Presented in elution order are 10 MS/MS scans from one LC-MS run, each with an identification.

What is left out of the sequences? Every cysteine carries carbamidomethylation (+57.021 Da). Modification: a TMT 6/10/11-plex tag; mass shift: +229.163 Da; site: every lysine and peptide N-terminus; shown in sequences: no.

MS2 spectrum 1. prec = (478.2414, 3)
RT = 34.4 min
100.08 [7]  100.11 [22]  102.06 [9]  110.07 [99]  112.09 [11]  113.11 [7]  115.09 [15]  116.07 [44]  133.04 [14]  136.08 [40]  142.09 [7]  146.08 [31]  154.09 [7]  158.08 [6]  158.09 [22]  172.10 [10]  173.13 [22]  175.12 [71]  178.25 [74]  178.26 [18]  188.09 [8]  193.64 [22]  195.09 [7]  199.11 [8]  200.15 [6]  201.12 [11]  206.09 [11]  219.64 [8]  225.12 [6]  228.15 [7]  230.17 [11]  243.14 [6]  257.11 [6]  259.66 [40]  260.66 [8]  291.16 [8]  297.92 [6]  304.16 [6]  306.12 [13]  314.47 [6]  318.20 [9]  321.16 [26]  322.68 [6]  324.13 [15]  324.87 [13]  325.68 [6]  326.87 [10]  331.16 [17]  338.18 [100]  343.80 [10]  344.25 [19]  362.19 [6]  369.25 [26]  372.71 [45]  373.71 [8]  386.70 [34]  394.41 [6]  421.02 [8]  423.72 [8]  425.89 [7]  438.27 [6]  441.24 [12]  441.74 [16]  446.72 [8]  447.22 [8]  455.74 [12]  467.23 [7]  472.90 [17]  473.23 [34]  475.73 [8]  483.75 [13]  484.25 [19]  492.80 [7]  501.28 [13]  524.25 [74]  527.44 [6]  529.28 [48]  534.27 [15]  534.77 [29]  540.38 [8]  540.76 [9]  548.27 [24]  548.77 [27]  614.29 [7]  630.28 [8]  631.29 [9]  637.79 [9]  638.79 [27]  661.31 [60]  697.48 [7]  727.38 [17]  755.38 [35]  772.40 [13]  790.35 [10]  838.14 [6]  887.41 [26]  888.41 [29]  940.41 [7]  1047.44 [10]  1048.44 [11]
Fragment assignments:
y1 175.12
y2 338.18
y3 467.23
y4 524.25
y5 661.31
y5++ 331.16
y6 790.35
y7 887.41
y8 1047.44
b1++ 193.64
b4 772.40
b4++ 386.70
b6++ 483.75
b7++ 548.27
y1-NH3 158.09
y2-NH3 321.16
b2-NH3 529.28
b4-NH3 755.38
b5-NH3++ 446.72
int. HG 195.09
int. EHG-H2O 306.12
int. EHG 324.13
imm. E 102.06
imm. H 110.07
imm. R-NH3 112.09
imm. C(cam) 133.04
imm. Y 136.08
whole tag 230.17
b5-NH3++ iso1 447.22
b7++ iso1 548.77
y7 iso1 888.41
y8 iso1 1048.44
Best candidate: RCPEHGEYR, probability 99%
Chemical formula: C57[13C]4H94N19[15N]O18S | Monoisotopic mass: 1431.6880 Da | Error: +10.0 ppm | Backbone bonds with an ion: 8 of 8

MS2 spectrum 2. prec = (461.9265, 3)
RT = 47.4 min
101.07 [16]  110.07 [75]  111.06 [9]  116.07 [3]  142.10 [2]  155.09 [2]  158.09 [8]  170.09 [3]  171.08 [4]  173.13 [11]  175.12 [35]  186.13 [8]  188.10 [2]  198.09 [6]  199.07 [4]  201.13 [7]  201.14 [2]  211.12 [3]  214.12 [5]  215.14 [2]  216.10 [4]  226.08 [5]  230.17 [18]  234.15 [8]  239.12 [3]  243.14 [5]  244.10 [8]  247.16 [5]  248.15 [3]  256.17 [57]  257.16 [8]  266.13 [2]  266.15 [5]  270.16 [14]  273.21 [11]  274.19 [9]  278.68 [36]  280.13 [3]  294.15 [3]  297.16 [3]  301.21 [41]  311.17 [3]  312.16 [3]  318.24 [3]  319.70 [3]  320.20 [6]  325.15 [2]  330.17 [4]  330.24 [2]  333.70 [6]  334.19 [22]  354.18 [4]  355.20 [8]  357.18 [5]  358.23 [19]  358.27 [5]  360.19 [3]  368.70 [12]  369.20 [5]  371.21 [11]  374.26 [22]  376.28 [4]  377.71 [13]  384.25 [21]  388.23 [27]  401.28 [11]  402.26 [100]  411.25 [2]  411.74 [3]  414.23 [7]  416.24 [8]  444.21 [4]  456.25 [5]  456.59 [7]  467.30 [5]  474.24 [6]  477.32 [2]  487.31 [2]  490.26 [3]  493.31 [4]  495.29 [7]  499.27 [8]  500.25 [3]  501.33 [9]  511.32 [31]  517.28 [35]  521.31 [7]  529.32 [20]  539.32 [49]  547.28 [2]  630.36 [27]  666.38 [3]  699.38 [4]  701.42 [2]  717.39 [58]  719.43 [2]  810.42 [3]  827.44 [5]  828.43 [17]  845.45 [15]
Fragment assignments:
y1 175.12
y2 274.19
y3 388.23
y4 517.28
y5 630.36
y6 717.39
y7 845.45
b1 301.21
b2 402.26
b3 539.32
b3++ 270.16
b4++ 334.19
b5++ 377.71
y1-NH3 158.09
y2-NH3 257.16
y3-NH3 371.21
y4-H2O 499.27
y4-NH3 500.25
y6-H2O 699.38
y7-H2O 827.44
y7-NH3 828.43
y7-H2O++ 414.23
b2-H2O 384.25
b3-H2O 521.31
b5-H2O++ 368.70
b5-NH3++ 369.20
b7-NH3++ 490.26
b8-NH3++ 547.28
a1 273.21
a2 374.26
a3 511.32
prec-NH3+++ 456.25
int. SL-CO 173.13
int. NV-CO 186.13
int. QS-CO 188.10
int. QS-H2O 198.09
int. SL 201.13
int. TH-CO 211.12
int. NV 214.12
int. LE-CO 215.14
int. QS 216.10
int. EN-H2O 226.08
int. TH 239.12
int. LE 243.14
int. EN 244.10
int. HQ 266.13
int. SLE-H2O 312.16
int. SLE 330.17
int. LEN 357.18
int. SLEN 444.21
imm. Q 101.07
imm. H 110.07
whole tag 230.17
prec-NH3+++ iso1 456.59
Best candidate: ATHQSLENVR, probability 99%
Chemical formula: C55[13C]4H99N18[15N]O19 | Monoisotopic mass: 1382.7469 Da | Error: +7.8 ppm | Backbone bonds with an ion: 9 of 9

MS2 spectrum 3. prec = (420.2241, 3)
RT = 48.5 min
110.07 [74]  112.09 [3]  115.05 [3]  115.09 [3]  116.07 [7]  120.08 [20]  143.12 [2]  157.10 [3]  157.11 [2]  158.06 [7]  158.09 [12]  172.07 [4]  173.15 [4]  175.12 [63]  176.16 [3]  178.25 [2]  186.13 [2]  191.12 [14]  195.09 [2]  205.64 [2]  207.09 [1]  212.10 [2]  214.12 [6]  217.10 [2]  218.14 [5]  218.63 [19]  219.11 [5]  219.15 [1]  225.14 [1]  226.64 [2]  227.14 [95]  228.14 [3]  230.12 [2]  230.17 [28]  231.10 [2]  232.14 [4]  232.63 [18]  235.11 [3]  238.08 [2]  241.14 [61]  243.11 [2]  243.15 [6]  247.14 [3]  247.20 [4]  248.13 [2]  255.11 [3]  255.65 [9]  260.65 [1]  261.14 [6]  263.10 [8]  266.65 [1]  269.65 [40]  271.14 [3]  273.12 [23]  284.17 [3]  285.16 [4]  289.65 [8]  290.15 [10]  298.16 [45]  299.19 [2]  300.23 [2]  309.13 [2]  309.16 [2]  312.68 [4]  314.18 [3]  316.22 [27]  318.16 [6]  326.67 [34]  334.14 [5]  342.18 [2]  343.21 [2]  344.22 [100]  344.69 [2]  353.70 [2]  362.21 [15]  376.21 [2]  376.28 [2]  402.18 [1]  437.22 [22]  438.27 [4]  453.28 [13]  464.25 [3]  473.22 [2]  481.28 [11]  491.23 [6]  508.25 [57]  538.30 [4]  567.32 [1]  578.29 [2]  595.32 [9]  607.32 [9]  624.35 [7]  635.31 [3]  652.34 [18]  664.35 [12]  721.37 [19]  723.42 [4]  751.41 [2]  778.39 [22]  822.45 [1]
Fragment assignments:
y1 175.12
y2 290.15
y3 437.22
y3++ 219.11
y4 508.25
y5 607.32
y6 664.35
y7 721.37
y8 778.39
b1 344.22
b2 481.28
b2++ 241.14
b3 538.30
b3++ 269.65
b4 595.32
b4++ 298.16
b5 652.34
b5++ 326.67
b6 751.41
b6++ 376.21
b7 822.45
y1-H2O 157.11
y1-NH3 158.09
y2-NH3 273.12
y4-NH3 491.23
b2-NH3 464.25
b2-H2O++ 232.14
b2-NH3++ 232.63
b3-H2O++ 260.65
b3-NH3++ 261.14
b4-NH3 578.29
b4-NH3++ 289.65
b5-NH3 635.31
b5-NH3++ 318.16
a1 316.22
a2 453.28
a4 567.32
a5 624.35
a6 723.42
int. GG 115.05
int. GV 157.10
int. GGG 172.07
int. HG 195.09
int. GGV 214.12
int. GVA 228.14
int. FD-CO 235.11
int. FD 263.10
int. GGGV 271.14
int. GGVA 285.16
int. HGGG 309.13
int. AFD 334.14
imm. H 110.07
imm. R-NH3 112.09
imm. F 120.08
whole tag 230.17
Best candidate: NHGGGVAFDR, probability 99%
Chemical formula: C51[13C]4H84N17[15N]O16 | Monoisotopic mass: 1257.6417 Da | Error: +6.9 ppm | Backbone bonds with an ion: 9 of 9

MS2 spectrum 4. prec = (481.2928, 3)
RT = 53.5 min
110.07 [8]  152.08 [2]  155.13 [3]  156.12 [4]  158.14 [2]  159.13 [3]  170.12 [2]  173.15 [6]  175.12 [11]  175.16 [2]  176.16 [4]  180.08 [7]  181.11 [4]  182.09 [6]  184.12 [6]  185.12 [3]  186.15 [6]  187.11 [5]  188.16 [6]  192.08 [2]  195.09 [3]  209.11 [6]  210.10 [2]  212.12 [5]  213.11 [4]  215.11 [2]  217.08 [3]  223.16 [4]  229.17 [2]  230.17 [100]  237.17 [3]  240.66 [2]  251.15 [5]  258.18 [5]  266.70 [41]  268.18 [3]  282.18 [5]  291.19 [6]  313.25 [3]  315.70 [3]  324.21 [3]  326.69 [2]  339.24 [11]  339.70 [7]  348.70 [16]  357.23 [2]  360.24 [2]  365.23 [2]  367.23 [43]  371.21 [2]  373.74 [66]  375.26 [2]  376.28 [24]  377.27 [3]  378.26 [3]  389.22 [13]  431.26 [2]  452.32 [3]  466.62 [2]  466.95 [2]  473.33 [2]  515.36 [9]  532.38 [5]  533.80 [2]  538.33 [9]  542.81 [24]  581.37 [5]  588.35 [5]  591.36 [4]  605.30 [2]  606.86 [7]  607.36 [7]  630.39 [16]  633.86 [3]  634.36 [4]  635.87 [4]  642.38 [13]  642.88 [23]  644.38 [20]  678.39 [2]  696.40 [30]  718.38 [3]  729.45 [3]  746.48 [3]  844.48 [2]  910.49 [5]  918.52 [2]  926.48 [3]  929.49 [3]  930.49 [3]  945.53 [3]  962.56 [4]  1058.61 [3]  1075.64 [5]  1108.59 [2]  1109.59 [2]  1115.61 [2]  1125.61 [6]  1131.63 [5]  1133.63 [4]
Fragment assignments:
y1 376.28
y2 532.38
y2++ 266.70
y3++ 324.21
y4 746.48
y4++ 373.74
y5++ 431.26
y6 962.56
y7 1075.64
y7++ 538.33
b1 367.23
b1++ 184.12
b2++ 240.66
b3 581.37
b3++ 291.19
b4 696.40
b4++ 348.70
b6 910.49
b7++ 533.80
y2-NH3 515.36
y2-NH3++ 258.18
y3-NH3 630.39
y3-NH3++ 315.70
y4-NH3 729.45
y4-NH3++ 365.23
y5-NH3 844.48
y6-NH3 945.53
y7-NH3 1058.61
b3-H2O++ 282.18
b4-H2O 678.39
b4-H2O++ 339.70
a1 339.24
a2 452.32
int. DV-CO 187.11
int. DV 215.11
int. TD 217.08
int. VDR 371.21
imm. H 110.07
whole tag 230.17
Best candidate: HLTDVDRK, probability 99%
Chemical formula: C57[13C]8H110N16[15N]2O18 | Monoisotopic mass: 1440.8455 Da | Error: +7.7 ppm | Backbone bonds with an ion: 7 of 7

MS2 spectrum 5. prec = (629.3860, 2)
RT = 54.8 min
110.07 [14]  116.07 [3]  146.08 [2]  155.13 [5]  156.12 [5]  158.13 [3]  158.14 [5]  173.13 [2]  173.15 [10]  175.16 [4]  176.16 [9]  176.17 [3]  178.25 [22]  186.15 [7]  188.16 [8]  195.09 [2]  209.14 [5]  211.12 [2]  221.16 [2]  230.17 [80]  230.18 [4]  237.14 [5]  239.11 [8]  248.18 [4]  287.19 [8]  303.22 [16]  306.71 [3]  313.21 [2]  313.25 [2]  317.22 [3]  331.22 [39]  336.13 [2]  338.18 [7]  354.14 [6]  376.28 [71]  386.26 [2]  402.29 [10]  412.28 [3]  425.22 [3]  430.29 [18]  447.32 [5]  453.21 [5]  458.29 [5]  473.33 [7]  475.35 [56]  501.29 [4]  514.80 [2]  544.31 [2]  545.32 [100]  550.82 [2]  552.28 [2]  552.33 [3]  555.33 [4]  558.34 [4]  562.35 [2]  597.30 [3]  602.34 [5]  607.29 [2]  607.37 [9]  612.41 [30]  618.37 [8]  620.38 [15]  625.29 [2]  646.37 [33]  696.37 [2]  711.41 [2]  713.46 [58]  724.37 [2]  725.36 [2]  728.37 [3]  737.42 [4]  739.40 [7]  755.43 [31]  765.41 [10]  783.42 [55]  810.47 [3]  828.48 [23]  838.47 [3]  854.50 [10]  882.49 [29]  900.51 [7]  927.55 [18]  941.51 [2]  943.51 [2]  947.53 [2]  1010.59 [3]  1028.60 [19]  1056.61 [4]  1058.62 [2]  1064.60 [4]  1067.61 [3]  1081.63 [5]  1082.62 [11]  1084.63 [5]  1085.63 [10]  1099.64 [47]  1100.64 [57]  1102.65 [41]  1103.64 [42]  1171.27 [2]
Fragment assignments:
y1 376.28
y2 475.35
y3 612.41
y4 713.46
y5 828.48
y6 927.55
b1 331.22
b2 430.29
b3 545.32
b4 646.37
b5 783.42
b6 882.49
y5-H2O 810.47
b2-H2O 412.28
b5-H2O 765.41
a1 303.22
a2 402.29
a4 618.37
a5 755.43
a6 854.50
prec-H2O++ 620.38
int. HV-CO 209.14
int. TH-CO 211.12
int. HV 237.14
int. TH 239.11
int. DTH-H2O 336.13
int. THV 338.18
int. DTH 354.14
int. VDTH 453.21
imm. H 110.07
whole tag 230.17
Best candidate: TVDTHVK, probability 99%
Chemical formula: C50[13C]8H98N12[15N]2O16 | Monoisotopic mass: 1256.7494 Da | Error: +6.4 ppm | Backbone bonds with an ion: 6 of 6

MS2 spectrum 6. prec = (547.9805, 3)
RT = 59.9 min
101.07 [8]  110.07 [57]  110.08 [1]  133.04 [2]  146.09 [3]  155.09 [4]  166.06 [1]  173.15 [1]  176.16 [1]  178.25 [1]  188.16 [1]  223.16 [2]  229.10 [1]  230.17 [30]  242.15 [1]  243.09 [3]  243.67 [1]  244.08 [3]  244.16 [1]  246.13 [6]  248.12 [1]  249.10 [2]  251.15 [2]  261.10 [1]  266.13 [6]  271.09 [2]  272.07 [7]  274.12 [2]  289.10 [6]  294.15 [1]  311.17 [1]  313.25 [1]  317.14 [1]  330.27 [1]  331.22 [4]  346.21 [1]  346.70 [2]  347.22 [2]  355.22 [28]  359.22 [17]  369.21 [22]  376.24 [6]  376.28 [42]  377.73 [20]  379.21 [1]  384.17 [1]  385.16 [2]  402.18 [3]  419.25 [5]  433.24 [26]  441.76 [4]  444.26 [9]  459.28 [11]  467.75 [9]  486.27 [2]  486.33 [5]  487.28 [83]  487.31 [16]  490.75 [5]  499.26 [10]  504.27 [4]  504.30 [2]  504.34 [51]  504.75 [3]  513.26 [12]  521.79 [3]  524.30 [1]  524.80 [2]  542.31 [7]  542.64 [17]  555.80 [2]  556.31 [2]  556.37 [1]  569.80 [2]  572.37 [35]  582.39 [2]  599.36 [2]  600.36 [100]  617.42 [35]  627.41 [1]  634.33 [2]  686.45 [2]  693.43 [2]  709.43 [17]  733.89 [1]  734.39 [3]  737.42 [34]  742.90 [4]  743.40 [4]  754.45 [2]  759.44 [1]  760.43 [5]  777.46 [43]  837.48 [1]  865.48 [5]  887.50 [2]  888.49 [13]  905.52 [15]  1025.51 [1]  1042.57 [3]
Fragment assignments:
y1 376.28
y2 504.34
y3 617.42
y4 777.46
y5 905.52
y6 1042.57
y6++ 521.79
b1 359.22
b2 487.28
b3 600.36
b4 737.42
b4++ 369.21
b5 865.48
b5++ 433.24
b6 1025.51
b6++ 513.26
b7++ 569.80
y2-H2O 486.33
y2-NH3 487.31
y2-NH3++ 244.16
y4-H2O 759.44
y4-NH3 760.43
y5-NH3 888.49
b6-NH3++ 504.75
a1 331.22
a2 459.28
a3 572.37
a4 709.43
a5 837.48
prec-NH3+++ 542.31
int. LH-CO 223.16
int. QL 242.15
int. CL-CO 246.13
int. LH 251.15
int. QC-CO 261.10
int. HQ 266.13
int. CL 274.12
int. QC 289.10
int. QLH 379.21
int. QCL 402.18
imm. Q 101.07
imm. H 110.07
imm. C(cam) 133.04
whole tag 230.17
Best candidate: EQLHQCLQK, probability 99%
Chemical formula: C65[13C]8H122N18[15N]2O20S | Monoisotopic mass: 1640.9074 Da | Error: +7.5 ppm | Backbone bonds with an ion: 8 of 8

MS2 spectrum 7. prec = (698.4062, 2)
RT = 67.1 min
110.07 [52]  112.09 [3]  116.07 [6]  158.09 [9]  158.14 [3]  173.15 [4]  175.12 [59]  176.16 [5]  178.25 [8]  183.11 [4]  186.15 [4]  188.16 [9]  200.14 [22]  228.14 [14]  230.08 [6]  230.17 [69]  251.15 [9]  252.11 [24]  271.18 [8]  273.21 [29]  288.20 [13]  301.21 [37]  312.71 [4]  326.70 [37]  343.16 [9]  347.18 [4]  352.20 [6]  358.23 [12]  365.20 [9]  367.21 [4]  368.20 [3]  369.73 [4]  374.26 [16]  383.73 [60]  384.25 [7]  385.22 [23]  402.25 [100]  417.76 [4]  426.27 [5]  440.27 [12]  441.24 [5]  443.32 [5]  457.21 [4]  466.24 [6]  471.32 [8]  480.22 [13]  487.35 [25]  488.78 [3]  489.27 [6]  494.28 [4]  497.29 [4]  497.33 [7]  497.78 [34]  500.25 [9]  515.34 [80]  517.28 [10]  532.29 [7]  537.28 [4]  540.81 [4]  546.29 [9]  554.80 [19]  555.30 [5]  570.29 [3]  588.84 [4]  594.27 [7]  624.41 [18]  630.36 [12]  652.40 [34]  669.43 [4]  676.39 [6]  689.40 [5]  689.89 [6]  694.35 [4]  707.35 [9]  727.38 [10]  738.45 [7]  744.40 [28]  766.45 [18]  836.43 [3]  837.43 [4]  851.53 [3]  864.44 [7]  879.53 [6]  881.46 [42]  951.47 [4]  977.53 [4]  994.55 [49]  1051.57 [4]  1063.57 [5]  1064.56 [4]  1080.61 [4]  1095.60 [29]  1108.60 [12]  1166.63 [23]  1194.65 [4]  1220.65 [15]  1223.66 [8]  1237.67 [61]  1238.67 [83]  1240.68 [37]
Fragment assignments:
y1 175.12
y2 288.20
y4 517.28
y5 630.36
y6 744.40
y7 881.46
y7++ 441.24
y9 1095.60
b1 301.21
b3 515.34
b4 652.40
b5 766.45
b5++ 383.73
b6 879.53
b6++ 440.27
b7 994.55
b7++ 497.78
b8 1108.60
b8++ 554.80
y1-NH3 158.09
y2-NH3 271.18
y3-NH3 385.22
y4-NH3 500.25
y6-NH3 727.38
y7-NH3 864.44
b2-H2O 384.25
b3-H2O 497.33
b7-NH3 977.53
b7-H2O++ 488.78
b7-NH3++ 489.27
b8-NH3++ 546.29
a1 273.21
a2 374.26
a3 487.35
a4 624.41
a5 738.45
a6 851.53
a8 1080.61
prec-H2O++ 689.40
prec-NH3++ 689.89
int. NL-CO 200.14
int. NL 228.14
int. DN 230.08
int. LH 251.15
int. HN 252.11
int. NLD 343.16
int. TLH 352.20
int. LHN 365.20
int. NLDN 457.21
int. TLHN 466.24
int. HNLD 480.22
imm. H 110.07
imm. R-NH3 112.09
whole tag 230.17
Best candidate: ATLHNLDNIR, probability 99%
Chemical formula: C57[13C]4H103N18[15N]O18 | Monoisotopic mass: 1394.7833 Da | Error: +10.4 ppm | Backbone bonds with an ion: 8 of 9

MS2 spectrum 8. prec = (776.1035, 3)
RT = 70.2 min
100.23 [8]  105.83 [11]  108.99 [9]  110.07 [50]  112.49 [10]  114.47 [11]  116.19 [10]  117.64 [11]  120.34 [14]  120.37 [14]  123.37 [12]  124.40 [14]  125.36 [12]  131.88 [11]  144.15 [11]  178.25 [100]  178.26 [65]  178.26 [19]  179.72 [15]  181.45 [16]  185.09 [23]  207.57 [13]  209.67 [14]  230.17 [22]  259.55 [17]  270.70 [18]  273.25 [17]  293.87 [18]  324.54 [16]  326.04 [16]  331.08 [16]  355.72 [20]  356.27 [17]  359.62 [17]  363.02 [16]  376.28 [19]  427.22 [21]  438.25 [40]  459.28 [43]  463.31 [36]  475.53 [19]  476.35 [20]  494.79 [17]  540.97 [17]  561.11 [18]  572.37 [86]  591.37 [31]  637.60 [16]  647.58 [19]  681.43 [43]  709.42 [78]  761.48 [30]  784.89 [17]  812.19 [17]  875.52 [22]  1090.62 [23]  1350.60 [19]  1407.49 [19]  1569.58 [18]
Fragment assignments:
y1 376.28
y2 463.31
y3 591.37
y5 761.48
y6 875.52
y8 1090.62
b2 459.28
b3 572.37
b4 709.42
b6-H2O++ 438.25
b7-H2O++ 494.79
a4 681.43
int. PSLE 427.22
imm. H 110.07
whole tag 230.17
Best candidate: QTLHPSLETSQNGLQSK, probability 99%
Chemical formula: C94[13C]8H170N26[15N]2O33 | Monoisotopic mass: 2325.2694 Da | Error: +8.3 ppm | Backbone bonds with an ion: 9 of 16

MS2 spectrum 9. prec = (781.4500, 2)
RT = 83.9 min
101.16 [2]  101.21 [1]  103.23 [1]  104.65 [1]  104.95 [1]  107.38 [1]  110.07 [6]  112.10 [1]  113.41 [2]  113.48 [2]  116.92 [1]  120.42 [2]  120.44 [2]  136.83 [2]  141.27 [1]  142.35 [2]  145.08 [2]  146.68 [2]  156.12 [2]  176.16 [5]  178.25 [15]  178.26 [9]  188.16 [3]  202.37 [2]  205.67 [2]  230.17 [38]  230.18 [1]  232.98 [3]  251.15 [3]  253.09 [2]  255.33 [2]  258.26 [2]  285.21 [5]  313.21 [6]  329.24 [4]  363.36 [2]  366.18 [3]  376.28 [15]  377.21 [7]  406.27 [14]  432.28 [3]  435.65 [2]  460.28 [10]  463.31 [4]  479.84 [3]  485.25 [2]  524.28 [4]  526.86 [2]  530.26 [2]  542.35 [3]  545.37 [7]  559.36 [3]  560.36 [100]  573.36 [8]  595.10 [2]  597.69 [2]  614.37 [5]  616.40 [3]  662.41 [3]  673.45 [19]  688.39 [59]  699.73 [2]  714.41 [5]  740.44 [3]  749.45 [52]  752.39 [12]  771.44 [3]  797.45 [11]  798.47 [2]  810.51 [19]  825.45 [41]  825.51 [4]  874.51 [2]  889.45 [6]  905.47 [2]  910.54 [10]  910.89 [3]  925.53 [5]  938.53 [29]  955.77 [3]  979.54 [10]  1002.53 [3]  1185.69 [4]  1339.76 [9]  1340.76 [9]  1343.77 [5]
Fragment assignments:
y1 376.28
y2 463.31
y3 560.36
y4 673.45
y5 810.51
y6 925.53
y8 1185.69
b1 377.21
b2 524.28
b4 752.39
b5 889.45
b6 1002.53
y3-H2O 542.35
b2-CH4SO 460.28
b3-CH4SO 573.36
b4-CH4SO 688.39
b5-CH4SO 825.45
b6-CH4SO 938.53
prec-CH4SO++ 749.45
int. LDH 366.18
imm. H 110.07
whole tag 230.17
Best candidate: M[+15.9949]FLDHLPSK, probability 99%
Chemical formula: C66[13C]8H118N14[15N]2O18S | Monoisotopic mass: 1560.8740 Da | Error: +7.3 ppm | Backbone bonds with an ion: 8 of 8

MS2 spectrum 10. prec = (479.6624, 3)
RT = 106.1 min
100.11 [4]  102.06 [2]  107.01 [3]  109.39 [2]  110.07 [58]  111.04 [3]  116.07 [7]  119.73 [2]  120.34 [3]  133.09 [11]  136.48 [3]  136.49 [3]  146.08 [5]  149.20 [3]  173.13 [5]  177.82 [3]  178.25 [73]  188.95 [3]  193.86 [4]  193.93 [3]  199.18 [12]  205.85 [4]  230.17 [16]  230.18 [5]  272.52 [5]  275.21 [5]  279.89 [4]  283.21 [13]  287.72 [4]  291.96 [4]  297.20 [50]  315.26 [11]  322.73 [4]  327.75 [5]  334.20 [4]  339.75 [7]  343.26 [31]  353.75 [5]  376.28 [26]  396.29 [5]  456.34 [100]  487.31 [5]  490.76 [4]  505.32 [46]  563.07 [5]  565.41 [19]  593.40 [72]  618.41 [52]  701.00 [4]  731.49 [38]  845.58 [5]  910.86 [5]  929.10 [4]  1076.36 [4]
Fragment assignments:
y1 376.28
y2 505.32
y3 618.41
y4 731.49
b1 343.26
b2 456.34
b3 593.40
b3++ 297.20
b4++ 353.75
y2-H2O 487.31
a1 315.26
a3 565.41
imm. E 102.06
imm. H 110.07
whole tag 230.17
Best candidate: LLHILLEK, probability 99%
Chemical formula: C63[13C]8H123N13[15N]2O15 | Monoisotopic mass: 1435.9532 Da | Error: +8.4 ppm | Backbone bonds with an ion: 7 of 7

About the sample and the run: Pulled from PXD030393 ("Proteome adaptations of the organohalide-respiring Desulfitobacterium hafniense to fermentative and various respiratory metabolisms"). Derived from Desulfitobacterium hafniense DCB-2. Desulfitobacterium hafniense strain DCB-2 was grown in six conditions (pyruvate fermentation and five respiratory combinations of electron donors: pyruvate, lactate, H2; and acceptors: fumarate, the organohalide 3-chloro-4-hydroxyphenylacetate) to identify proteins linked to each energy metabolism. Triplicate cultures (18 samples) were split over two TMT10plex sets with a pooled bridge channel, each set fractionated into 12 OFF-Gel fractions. Experimental condition: strain: DCB-2; material: cells; extract: OFF-Gel peptide fraction; fraction: 09. The protein sample was treated with trypsin for digestion. Which instrument and fragmentation? Orbitrap Fusion Lumos and HCD.